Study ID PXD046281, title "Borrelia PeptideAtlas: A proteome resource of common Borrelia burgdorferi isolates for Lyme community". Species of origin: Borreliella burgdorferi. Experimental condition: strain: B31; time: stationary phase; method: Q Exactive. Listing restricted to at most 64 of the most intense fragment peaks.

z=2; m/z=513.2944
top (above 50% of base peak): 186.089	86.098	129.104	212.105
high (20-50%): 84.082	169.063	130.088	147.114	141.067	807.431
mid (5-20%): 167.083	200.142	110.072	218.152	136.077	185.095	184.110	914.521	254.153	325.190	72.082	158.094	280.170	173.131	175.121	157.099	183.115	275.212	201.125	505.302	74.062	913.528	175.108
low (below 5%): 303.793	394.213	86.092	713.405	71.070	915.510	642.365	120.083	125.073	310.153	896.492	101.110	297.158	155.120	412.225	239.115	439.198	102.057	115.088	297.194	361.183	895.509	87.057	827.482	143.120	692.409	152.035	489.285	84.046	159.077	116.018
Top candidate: no peptide assigned